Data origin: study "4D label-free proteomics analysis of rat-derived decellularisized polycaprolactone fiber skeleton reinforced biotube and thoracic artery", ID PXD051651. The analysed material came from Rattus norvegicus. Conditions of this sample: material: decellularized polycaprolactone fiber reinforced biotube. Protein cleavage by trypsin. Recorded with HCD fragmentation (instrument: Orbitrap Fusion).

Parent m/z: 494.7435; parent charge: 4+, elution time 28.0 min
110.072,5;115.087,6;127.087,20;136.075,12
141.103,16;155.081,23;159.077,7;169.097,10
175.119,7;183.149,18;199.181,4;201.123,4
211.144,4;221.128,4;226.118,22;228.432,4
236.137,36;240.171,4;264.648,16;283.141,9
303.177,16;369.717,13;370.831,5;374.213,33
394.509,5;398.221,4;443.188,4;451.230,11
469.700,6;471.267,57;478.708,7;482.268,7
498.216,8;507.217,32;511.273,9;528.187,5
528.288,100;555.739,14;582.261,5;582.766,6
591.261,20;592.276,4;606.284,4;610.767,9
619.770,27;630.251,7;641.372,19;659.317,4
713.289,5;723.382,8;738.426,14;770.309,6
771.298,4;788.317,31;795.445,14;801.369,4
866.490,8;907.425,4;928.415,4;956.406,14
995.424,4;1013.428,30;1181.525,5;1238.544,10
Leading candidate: N(+0.98)GDRGETGPAGPAGPIGPAGAR
Est. probability: 90%
Mods: deamidation on N1; Theoretical neutral mass: 1974.9508 Da; Error: -3.0 ppm; Explained intensity: 88%; Backbone bonds with an ion: 14 of 21; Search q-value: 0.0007; Source protein: Collagen alpha-1(I) chain (Col1a1, P02454); Protein's organism: Rattus norvegicus; Neutral mass: 1974.945 Da; Residues whose order the peaks leave open: N1-E6, T7-G8, G20-A21
Peak labels:
  127.087 GP-CO internal
  141.103 PA-CO internal
  155.081 GP internal
  159.077 TG internal
  169.097 PA internal
  175.119 y1
  183.149 PI-CO internal
  211.144 PI internal
  226.118 GPA internal
  236.137 y5²⁺
  264.648 y6²⁺
  283.141 GPAG internal
  303.177 y3
  369.717 y8²⁺
  374.213 y4
  443.188 b9²⁺
  451.230 PAGPAG internal
  469.700 b10-H2O²⁺
  471.267 y5
  478.708 b10²⁺
  482.268 y11²⁺
  498.216 b11-H2O²⁺
  507.217 b11²⁺
  528.288 y6
  555.739 b12²⁺
  582.261 b13-H2O²⁺
  582.766 b13-H2O²⁺ 13C
  591.261 b13²⁺
  610.767 b14-H2O²⁺
  619.770 b14²⁺
  630.251 b6
  641.372 y7
  713.289 b7-H2O
  738.426 y8
  770.309 b8-H2O
  788.317 b8
  795.445 y9
  866.490 y10
  928.415 a10
  956.406 b10
  995.424 b11-H2O
  1013.428 b11
  1181.525 b13
  1238.544 b14